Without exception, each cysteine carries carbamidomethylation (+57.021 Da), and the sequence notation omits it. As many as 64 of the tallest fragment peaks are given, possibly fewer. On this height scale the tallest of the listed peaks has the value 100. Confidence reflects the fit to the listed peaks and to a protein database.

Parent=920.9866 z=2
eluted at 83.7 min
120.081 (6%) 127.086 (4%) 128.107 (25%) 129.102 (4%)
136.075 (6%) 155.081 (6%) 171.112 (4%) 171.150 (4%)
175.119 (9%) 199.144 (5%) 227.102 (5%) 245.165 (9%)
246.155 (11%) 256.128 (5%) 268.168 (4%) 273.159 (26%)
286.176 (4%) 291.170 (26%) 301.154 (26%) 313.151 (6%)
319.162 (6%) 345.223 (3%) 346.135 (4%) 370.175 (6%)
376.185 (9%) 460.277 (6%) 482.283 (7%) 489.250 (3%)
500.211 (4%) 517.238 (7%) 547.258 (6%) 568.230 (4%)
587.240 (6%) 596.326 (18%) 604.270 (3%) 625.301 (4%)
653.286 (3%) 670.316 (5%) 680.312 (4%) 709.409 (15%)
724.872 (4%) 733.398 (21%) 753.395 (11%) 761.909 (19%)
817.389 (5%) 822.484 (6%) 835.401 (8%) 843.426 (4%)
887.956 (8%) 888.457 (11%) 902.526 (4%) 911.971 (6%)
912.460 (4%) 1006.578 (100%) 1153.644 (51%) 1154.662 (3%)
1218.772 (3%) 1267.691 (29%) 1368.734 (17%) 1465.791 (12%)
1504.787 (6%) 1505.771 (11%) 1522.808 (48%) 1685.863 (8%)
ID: (ac)-LYGPTNFSPIINHVAR (almost certain, 99%)
Mods: acetylation on the N-terminus
Formula: C85H129N23O23
Calculated monoisotopic mass: 1839.9632 Da
From protein: Copine-3 (CPNE3, O75131)
Location: 391-406
Species: Homo sapiens
Assignments:
mz,ion
120.081,imm. F
127.086,internal-GP-CO
128.107,a1
136.075,imm. Y
155.081,internal-GP
171.112,internal-VA
175.119,y1
246.155,y2
256.128,internal-GPT
291.170,a2
301.154,b2-H2O
313.151,internal-PTN
319.162,b2
345.223,y3
376.185,b3
460.277,y8++
482.283,y4
596.326,y5
670.316,b6-H2O
709.409,y6
733.398,y13++
753.395,y14-NH3++
761.909,y14++
817.389,b7-H2O
835.401,b7
902.526,y8-NH3
1006.578,y9
1153.644,y10
1267.691,y11
1368.734,y12
1465.791,y13
1504.787,y14-H2O
1505.771,y14-NH3
1522.808,y14
1685.863,y15

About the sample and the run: This sample is of Homo sapiens origin. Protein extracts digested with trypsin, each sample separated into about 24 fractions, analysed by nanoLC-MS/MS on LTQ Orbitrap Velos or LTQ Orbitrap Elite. Proteolytic enzyme: trypsin. How were the ions fragmented? By HCD.